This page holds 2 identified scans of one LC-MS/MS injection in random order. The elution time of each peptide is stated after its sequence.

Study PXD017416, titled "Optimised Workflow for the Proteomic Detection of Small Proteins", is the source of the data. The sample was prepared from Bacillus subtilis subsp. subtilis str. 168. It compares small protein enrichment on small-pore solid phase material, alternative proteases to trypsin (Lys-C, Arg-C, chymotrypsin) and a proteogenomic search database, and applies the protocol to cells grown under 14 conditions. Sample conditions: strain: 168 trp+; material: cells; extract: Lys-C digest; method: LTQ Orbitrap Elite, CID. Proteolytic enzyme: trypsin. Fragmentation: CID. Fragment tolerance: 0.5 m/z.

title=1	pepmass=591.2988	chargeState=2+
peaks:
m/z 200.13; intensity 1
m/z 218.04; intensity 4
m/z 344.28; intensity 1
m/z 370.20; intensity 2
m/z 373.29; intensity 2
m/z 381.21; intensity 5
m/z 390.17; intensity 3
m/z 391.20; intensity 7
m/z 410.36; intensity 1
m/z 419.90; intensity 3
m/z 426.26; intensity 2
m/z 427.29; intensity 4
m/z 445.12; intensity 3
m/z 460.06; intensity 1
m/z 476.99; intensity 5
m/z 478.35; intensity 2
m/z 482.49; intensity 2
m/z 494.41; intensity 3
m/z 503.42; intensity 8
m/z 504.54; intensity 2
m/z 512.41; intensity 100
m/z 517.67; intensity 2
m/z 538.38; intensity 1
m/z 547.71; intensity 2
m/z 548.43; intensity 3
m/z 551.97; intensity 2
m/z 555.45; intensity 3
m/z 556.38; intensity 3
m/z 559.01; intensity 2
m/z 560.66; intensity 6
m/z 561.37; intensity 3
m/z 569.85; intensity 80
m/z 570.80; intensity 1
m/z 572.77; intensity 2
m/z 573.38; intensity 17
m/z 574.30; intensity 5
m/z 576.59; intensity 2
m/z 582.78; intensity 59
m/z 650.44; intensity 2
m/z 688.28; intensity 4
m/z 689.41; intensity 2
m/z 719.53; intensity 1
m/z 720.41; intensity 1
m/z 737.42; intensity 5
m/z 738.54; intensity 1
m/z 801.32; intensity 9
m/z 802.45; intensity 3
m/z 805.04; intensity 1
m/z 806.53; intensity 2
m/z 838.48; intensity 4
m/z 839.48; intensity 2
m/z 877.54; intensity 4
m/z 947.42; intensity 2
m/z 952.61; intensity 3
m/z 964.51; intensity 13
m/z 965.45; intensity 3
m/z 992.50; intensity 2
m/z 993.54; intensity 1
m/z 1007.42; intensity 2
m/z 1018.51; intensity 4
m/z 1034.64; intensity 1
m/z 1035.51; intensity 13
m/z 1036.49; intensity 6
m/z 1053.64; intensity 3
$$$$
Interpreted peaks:
218.04	y2+
381.21	y3+
494.41	y4+
650.44	y5+
737.42	y6+
838.48	y7+
419.90	y7++
952.61	y8+
512.41	y9++
445.12	b4+
688.28	b6+
801.32	b7+
964.51	b8+
1035.51	b9+
427.29	b4-H2O+
1018.51	b9-NH3+
582.78	prec-H2O++
689.41	b6+ isotope
738.54	y6+ isotope
802.45	b7+ isotope
839.48	y7+ isotope
965.45	b8+ isotope
1036.49	b9+ isotope
Peptide call: [+43.0058]-DANTSRIYAK 0.90
Retention time: 28.1 min

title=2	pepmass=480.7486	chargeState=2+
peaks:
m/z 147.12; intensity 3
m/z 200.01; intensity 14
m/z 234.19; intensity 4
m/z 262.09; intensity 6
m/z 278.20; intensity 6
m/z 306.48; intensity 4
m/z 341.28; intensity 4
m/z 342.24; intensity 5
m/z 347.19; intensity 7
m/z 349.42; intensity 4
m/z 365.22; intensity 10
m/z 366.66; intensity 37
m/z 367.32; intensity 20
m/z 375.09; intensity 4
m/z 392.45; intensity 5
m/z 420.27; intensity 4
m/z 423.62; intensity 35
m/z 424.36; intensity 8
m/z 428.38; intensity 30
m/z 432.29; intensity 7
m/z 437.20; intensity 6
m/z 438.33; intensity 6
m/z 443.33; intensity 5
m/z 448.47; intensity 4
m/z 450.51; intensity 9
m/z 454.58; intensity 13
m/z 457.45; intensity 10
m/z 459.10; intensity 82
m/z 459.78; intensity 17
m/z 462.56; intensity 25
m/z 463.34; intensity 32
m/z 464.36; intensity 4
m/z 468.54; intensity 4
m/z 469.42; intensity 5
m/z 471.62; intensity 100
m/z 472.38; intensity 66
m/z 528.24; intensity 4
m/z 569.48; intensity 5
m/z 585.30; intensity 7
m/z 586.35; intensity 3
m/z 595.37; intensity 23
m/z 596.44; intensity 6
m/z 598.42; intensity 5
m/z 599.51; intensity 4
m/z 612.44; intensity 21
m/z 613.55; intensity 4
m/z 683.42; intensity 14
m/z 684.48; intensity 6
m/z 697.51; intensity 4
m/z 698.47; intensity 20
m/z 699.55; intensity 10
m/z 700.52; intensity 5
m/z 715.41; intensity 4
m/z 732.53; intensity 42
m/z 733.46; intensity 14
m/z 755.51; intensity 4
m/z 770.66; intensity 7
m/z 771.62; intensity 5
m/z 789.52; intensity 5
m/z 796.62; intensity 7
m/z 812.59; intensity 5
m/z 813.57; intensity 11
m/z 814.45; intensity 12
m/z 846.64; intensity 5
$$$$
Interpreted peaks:
147.12	y1+
347.19	y3+
612.44	y5+
683.42	y6+
846.64	y7+
423.62	y7++
278.20	b2+
715.41	b6+
814.45	b7+
457.45	y4-H2O+
595.37	y5-NH3+
698.47	b6-NH3+
471.62	prec-H2O++
613.55	y5+ isotope
684.48	y6+ isotope
699.55	b6-NH3+ isotope
Peptide call: [+43.0058]-AYAHQTVK 0.85 or something else 0.15
Retention time: 16.5 min